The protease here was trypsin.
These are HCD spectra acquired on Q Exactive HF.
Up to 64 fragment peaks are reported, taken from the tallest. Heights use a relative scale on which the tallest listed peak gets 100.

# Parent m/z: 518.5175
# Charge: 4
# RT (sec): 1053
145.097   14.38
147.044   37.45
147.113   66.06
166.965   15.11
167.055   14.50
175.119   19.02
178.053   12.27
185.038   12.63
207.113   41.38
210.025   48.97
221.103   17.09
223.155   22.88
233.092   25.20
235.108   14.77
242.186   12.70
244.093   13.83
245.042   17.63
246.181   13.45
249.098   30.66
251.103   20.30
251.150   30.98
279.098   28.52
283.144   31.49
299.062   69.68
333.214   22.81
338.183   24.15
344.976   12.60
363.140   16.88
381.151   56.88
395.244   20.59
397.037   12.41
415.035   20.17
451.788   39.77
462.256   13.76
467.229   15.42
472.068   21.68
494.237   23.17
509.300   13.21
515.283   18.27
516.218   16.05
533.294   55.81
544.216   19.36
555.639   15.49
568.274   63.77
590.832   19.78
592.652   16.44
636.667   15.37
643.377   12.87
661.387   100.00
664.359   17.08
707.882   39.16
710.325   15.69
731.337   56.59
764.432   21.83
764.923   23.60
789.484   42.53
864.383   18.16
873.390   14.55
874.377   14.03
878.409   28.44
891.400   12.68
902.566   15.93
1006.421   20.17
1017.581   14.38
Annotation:
ion	m/z
y1 +K	147.113
y2 +V	246.181
y3 +S	333.214
y4 +E	462.256
y5 +A	533.294
y6 +K	661.387
y7 +K	789.484
y7++	395.244
y8 +L	902.566
y8++	451.788
y9++ +D	509.300
y10++ +Y	590.832
y12++ +SF	707.882
y14+++ +HL	555.639
y16+++ +DQ	636.667
b2 +YD	279.098
b4 +QH	544.216
b7 +LSF	891.400
y5-H2O	515.283
y6-H2O	643.377
b7-H2O	873.390
b7-NH3	874.377
a2	251.103
a4	516.218
SF-CO internal	207.113
HL-CO internal	223.155
SF internal	235.108
LK internal	242.186
DQ internal	244.093
HL internal	251.150
HLS internal	338.183
DQH internal	381.151
DQHL internal	494.237
Hits: {"YDQHLSFYDLKKAESVK": "confident"}
Modified residues: none
Chemical formula: C95H143N23O29
Monoisotopic mass: 2070.0422 Da
Explained intensity: 54%
Observed mass: 2070.041 Da
Stretches of unproven order: S6-F7